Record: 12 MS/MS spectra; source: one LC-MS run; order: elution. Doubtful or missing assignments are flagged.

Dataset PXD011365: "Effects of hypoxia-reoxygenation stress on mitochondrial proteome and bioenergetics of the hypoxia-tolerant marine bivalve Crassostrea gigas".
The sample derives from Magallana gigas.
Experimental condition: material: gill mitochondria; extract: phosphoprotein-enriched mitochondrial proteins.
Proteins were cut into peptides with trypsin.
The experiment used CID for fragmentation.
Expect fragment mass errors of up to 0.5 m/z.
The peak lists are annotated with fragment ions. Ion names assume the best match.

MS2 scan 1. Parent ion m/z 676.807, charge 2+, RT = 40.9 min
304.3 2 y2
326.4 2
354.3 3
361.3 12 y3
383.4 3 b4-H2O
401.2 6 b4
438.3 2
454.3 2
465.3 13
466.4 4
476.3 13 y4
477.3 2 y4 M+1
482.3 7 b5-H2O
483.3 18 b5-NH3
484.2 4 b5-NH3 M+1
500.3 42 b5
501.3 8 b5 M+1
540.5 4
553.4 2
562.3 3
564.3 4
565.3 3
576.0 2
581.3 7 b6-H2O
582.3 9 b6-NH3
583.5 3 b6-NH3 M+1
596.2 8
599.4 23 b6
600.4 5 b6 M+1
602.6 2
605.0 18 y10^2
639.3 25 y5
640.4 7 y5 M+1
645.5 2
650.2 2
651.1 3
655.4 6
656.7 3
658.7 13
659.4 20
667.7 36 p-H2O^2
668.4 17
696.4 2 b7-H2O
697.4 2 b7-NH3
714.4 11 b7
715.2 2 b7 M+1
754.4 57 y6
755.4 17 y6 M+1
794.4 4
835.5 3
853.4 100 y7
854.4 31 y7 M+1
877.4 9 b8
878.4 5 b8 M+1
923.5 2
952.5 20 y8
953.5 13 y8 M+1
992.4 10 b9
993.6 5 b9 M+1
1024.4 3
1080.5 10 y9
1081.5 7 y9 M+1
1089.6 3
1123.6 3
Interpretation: GSQQVVDYN(deam)GER (99%)

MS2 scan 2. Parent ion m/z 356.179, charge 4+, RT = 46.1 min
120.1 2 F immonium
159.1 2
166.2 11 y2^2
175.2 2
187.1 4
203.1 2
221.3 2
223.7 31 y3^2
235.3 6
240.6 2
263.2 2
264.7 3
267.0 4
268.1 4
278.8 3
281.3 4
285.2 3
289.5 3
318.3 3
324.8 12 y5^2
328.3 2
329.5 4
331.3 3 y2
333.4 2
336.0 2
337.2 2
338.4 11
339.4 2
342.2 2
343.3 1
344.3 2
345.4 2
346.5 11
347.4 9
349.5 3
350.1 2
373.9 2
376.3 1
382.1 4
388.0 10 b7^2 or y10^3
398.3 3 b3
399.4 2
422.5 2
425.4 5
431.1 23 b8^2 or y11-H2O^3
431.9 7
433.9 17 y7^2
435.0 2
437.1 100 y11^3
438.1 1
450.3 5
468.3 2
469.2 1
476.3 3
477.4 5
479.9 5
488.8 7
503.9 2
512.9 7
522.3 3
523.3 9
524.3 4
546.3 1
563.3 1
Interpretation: LFHASFASN(deam)DRR (98%)

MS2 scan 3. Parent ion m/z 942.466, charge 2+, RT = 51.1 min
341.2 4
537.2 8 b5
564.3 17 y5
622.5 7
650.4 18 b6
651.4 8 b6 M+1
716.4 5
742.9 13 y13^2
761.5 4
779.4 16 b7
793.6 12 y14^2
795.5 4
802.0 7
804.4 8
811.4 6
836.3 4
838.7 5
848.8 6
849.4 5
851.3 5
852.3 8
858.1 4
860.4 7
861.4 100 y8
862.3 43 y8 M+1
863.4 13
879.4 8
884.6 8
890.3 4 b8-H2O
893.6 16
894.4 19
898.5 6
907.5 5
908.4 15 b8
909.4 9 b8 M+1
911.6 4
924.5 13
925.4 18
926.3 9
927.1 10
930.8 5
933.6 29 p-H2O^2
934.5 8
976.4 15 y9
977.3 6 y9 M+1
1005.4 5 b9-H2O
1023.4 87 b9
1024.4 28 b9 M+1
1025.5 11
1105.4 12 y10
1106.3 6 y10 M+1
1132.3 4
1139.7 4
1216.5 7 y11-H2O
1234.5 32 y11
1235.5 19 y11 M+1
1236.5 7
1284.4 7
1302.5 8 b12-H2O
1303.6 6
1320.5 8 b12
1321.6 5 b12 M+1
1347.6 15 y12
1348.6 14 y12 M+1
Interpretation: VAQTHLEEDPSIC(pam)GSVK (70%)

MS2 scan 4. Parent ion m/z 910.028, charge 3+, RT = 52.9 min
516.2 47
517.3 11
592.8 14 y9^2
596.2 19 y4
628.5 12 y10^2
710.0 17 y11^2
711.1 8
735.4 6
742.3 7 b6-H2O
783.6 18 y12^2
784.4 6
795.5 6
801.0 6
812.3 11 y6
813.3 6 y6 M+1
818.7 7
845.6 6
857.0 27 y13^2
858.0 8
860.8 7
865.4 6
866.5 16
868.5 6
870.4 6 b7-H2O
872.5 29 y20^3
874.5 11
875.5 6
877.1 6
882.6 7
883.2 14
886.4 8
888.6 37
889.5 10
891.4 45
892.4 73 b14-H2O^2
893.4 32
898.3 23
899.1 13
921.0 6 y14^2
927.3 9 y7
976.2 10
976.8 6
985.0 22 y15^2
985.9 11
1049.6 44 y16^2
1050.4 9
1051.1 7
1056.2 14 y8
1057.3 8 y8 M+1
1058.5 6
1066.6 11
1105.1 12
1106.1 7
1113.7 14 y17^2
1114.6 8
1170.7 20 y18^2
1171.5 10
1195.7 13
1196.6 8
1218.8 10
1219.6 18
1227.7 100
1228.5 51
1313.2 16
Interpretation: LC(cam)N(deam)NQEQQFM(ox)YAKEDTDC(cam)C(cam)TR (35%); alternatively LC(cam)NN(deam)QEQQFM(ox)YAKEDTDC(cam)C(cam)TR (30%); alternatively LC(cam)NNQ(deam)EQQFM(ox)YAKEDTDC(cam)C(cam)TR (15%); alternatively LC(cam)NNQEQQFM(ox)YAKEDTDC(cam)C(cam)TR via the M+1 peak (5%)

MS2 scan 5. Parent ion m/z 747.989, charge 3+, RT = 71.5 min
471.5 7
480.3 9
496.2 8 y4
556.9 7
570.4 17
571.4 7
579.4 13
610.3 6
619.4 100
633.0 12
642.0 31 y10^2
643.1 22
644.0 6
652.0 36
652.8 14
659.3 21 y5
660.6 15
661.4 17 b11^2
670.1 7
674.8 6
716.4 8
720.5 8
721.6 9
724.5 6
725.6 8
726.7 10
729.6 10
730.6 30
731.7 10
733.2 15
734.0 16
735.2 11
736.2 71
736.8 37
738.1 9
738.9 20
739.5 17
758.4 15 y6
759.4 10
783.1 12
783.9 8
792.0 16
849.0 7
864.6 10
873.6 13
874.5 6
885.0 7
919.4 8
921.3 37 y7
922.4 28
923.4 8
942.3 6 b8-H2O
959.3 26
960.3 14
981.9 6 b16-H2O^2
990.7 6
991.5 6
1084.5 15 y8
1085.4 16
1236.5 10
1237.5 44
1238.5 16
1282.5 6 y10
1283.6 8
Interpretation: C(cam)FQ(deam)HGQSNPTYYVYYADK (25%); alternatively C(cam)FQHGQ(deam)SNPTYYVYYADK (25%); alternatively C(cam)FQHGQSN(deam)PTYYVYYADK (20%)

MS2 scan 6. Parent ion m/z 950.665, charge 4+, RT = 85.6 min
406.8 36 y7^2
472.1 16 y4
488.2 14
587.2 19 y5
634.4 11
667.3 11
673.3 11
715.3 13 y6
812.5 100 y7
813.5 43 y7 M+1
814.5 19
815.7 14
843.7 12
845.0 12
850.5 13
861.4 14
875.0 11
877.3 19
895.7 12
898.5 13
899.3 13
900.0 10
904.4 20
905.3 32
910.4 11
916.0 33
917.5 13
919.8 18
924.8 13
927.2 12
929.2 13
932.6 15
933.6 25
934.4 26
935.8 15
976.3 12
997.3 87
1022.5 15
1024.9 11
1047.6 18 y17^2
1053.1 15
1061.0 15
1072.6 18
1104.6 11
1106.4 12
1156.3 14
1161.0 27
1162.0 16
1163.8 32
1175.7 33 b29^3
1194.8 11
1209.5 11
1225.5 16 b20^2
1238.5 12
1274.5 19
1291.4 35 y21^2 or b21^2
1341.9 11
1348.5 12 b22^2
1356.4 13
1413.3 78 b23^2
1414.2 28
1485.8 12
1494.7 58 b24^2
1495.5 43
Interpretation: YLPAEEEEEKEN(deam)EDEKEEVEMDEYPQDPVTR (80%)

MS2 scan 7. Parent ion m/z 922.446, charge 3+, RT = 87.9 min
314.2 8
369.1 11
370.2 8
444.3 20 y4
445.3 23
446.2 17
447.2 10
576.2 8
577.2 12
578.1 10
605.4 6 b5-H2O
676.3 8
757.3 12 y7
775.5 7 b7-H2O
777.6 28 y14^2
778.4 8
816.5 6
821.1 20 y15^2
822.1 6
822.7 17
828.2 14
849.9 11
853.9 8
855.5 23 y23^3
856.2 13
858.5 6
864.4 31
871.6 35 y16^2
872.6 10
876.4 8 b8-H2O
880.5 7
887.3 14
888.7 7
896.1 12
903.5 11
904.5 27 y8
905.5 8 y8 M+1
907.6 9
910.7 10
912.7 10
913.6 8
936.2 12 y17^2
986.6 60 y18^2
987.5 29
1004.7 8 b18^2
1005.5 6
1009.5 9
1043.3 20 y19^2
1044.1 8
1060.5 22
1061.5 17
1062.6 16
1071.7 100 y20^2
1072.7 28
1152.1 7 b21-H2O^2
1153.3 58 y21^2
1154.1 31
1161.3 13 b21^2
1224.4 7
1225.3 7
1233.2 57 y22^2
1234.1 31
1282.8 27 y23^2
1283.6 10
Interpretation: VTVC(cam)YGLTETSPVTHQSFPTDPAEK via the M+1 peak (99%)

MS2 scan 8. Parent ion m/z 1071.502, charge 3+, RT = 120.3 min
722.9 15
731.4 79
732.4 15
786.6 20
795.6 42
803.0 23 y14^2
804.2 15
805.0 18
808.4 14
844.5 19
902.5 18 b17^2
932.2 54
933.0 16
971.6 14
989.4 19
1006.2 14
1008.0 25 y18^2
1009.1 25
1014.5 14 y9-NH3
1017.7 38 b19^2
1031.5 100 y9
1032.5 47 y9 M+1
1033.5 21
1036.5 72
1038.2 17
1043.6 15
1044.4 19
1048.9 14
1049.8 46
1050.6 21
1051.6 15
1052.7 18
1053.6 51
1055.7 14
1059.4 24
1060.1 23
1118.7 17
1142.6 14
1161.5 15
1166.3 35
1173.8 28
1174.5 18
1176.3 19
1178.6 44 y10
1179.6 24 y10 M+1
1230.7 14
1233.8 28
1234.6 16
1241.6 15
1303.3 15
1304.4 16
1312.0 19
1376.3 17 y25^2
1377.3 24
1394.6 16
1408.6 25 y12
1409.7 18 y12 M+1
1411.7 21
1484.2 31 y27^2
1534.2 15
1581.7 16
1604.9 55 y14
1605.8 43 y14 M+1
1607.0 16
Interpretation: FPSENTADDGYHTTAPVTEFPEQNIFGVK via the M+1 peak (90%)

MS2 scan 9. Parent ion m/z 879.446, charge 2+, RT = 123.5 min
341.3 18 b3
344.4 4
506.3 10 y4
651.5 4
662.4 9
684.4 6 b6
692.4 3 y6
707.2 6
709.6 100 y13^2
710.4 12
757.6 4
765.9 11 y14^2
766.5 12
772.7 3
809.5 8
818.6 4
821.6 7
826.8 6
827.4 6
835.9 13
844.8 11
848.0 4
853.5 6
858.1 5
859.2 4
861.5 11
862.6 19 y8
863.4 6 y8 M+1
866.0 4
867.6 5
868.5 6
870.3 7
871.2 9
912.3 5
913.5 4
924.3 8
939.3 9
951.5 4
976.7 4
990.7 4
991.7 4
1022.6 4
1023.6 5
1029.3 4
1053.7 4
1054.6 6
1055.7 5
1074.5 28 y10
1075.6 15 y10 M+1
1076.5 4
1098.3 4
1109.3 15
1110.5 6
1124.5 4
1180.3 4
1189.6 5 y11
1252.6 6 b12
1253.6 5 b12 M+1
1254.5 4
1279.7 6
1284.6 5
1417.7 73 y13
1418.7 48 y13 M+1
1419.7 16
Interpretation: NLIPMDPN(deam)GLADPYVK (70%)

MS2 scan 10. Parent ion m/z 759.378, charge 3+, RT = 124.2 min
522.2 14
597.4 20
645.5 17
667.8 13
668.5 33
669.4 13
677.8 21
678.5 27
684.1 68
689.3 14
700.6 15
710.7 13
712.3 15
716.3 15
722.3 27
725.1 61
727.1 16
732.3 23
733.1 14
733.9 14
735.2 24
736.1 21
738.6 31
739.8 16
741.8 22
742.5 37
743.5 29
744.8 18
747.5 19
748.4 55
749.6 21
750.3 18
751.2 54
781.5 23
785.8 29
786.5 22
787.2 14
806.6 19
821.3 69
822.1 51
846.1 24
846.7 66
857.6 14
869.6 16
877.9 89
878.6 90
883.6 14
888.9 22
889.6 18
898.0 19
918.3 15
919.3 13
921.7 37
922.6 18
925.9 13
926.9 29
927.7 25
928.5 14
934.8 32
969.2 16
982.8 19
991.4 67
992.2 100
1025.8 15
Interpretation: no peptide assigned

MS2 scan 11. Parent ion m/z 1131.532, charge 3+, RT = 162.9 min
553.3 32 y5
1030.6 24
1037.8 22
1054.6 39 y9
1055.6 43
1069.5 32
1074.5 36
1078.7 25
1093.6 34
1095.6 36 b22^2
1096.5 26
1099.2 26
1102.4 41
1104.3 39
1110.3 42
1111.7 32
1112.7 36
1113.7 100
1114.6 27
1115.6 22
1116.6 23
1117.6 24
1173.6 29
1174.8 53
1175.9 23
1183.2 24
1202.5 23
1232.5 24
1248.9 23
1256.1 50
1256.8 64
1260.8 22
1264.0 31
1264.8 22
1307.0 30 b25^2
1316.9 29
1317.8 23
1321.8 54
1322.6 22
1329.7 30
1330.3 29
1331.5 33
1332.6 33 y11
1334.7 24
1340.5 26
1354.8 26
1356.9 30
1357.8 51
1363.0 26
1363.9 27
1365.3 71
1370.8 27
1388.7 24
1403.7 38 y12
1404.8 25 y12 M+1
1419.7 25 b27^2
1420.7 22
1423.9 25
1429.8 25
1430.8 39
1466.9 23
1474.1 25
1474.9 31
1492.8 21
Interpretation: C(cam)SKPVIAAVNGFALGGGC(cam)EVAMM(ox)C(cam)DIIYAGDK via the M+2 peak (65%); alternatively C(cam)SKPVIAAVNGFALGGGC(cam)EVAM(ox)MC(cam)DIIYAGDK via the M+2 peak (15%); alternatively C(cam)SKPVIAAVN(deam)GFALGGGC(cam)EVAMM(ox)C(cam)DIIYAGDK via the M+1 peak (10%)

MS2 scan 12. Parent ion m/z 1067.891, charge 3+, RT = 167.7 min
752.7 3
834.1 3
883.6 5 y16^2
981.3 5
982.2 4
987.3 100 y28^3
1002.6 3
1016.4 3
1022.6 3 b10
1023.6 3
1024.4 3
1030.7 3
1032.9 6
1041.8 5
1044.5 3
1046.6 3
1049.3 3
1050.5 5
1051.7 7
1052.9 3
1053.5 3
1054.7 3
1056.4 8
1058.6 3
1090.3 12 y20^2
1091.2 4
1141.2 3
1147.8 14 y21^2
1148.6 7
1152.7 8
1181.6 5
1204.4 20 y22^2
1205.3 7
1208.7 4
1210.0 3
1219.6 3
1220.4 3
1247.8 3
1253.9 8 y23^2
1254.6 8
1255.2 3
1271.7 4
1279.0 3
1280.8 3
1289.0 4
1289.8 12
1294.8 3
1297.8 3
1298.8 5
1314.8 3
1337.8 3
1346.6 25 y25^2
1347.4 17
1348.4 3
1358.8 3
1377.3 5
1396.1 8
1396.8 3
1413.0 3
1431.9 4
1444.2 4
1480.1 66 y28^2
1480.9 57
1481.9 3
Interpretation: NQPAVNAVIDGNEIVYRDYVDISVAVAAPK via the M+1 peak (45%); alternatively NQPAVNAVIDGN(deam)EIVYRDYVDISVAVAAPK (20%); alternatively NQPAVN(deam)AVIDGNEIVYRDYVDISVAVAAPK (20%)